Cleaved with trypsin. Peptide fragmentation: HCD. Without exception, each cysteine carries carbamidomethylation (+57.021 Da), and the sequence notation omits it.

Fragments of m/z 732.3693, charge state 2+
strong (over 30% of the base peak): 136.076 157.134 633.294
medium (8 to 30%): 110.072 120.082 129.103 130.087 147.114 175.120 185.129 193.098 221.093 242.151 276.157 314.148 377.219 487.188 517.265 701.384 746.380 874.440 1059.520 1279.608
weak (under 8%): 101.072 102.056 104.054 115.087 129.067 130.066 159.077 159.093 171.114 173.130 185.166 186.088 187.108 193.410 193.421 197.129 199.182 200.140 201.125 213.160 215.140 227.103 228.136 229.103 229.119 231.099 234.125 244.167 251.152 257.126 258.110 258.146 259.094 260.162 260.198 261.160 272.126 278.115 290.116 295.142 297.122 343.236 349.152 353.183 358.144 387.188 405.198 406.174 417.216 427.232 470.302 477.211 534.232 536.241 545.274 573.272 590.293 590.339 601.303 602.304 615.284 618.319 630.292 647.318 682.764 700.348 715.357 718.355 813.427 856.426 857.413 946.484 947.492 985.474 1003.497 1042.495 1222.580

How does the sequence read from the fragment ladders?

Precursor: m/z 732.3693; charge: 2+; neutral mass: 1462.724 Da.

Take water plus a proton (19.018) as the start and read the y series from the C-terminus:
y1 147.114: +128.096 = K
y2 276.157: +129.043 = E
y3 405.198: +129.041 = E
y4 536.241: +131.043 = M
y5 633.294: +97.053 = P
y6 746.380: +113.086 = L/I
y7 874.440: +128.060 = Q
y? 1222.580: +348.140 = residues left unassigned
y? 1279.608: +57.028 = G
The last y ion falls 184.12 short of MH+, which corresponds to a gap that may be A + L/I (this step gives no order)

In the b series, reading runs from the N-terminus and begins at a proton (1.007):
b2 185.129: +184.122 = a gap that may be A + L/I (this step gives no order)
b3 242.151: +57.022 = G
b? 590.293: +348.142 = residues left unassigned
b? 718.355: +128.062 = Q

Reading, N- to C-terminus: [gap 184.122]G[gap 348.142]QLPMEEK (unresolved stretches are given as masses). L stands for leucine or isoleucine, which have the same mass.

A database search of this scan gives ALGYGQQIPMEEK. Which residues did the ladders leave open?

184.122: AL, 184.121 by calculation
348.142: YGQ, 348.143 by calculation
The whole peptide comes to 1462.713 Da, against 1462.724 measured.

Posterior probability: 99%
Ions assigned: 633.294 y5 | 136.076 immonium Y | 157.134 a2 | 185.129 b2 | 242.151 b3 | 746.380 y6 | 129.103 y1-H2O | 193.098 int. GY-CO | 1279.608 y11 | 147.114 y1 | 487.188 int. PMEE | 276.157 y2 | 874.440 y7 | 221.093 int. GY | 130.087 y1-NH3 | 314.148 int. GQQ | 358.144 int. PME | 857.413 y7-NH3 | 258.146 y2-H2O | 405.198 y3 | 101.072 immonium Q | 387.188 y3-H2O | 186.088 int. GQ | 536.241 y4 | 718.355 b7 | 349.152 int. YGQ | 985.474 y8-NH3 | 278.115 int. GYG | 1222.580 y10 | 573.272 b6-NH3 | 102.056 immonium E | 856.426 y7-H2O | 615.284 y5-H2O | 104.054 immonium M | 406.174 int. GYGQ | 813.427 b8-H2O | 257.126 int. QQ | 590.293 b6 | 171.114 int. LG | 700.348 b7-H2O | 427.232 int. GQQI | 229.103 int. PM | 259.094 int. EE | 477.211 int. YGQQ | 231.099 int. EE-CO